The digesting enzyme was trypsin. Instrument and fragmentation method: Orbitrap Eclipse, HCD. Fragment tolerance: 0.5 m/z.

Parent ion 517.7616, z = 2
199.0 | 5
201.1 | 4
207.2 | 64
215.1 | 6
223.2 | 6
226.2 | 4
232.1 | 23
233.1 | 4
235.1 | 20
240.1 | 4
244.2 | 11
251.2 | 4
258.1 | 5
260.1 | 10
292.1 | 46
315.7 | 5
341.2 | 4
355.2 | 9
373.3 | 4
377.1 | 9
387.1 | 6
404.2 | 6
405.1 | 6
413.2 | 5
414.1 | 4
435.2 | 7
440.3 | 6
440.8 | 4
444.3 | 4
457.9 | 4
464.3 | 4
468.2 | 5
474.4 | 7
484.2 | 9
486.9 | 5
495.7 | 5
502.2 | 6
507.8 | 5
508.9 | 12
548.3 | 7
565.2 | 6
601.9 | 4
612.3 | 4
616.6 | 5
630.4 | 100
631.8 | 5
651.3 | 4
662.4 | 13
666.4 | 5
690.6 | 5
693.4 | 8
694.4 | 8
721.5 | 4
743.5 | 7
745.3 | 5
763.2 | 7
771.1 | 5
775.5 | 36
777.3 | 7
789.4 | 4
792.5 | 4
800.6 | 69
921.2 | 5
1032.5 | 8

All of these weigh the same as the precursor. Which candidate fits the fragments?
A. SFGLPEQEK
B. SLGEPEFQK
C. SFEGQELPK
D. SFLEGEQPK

Selected: A, SFGLPEQEK. b and y ion matches: 10 for A, 6 for B, 4 for C and 5 for D.

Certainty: near certain, 99%
Peak assignments: 207.2 (a2), 235.1 (b2), 292.1 (b3), 404.2 (y3), 484.2 (b5-H2O), 502.2 (b5), 508.9 (prec-H2O++), 612.3 (y5-H2O), 630.4 (y5), 743.5 (y6), 800.6 (y7)